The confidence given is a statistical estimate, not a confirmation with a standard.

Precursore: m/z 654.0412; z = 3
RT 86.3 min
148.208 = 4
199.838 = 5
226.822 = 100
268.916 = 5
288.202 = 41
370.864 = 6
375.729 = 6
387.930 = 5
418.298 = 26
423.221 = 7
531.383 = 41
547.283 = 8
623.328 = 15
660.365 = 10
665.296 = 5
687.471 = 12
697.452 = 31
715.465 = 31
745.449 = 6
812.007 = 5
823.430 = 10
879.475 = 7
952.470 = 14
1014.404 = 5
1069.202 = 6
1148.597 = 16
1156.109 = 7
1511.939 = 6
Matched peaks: y2 at 288.202 | y5 at 547.283 | y6 at 660.365 | y7 at 823.430 | y8 at 952.470 | y10 at 1148.597 | y11^2 at 623.328 | b1 at 418.298 | b2 at 531.383 | b4 at 715.465 | b4-18 at 697.452 | a4 at 687.471 | internal PPVE at 423.221
Sequence: [TMTpro]-LLPSPPVEYLSGDIR 0.99
Mods: a TMTpro tag on the N-terminus
Calculated monoisotopic mass: 1959.1002 Da
Precursor mass error: +0.8 ppm
Share of listed intensity explained: 60%
Bond coverage: 9 of 14
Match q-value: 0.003
Measured neutral mass: 1959.102 Da
Order not fixed by the main ion series: P3-S4, P6-V7, S11-D13, I14-R15

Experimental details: Cleavage enzyme: trypsin. Data acquired on Orbitrap Fusion Lumos.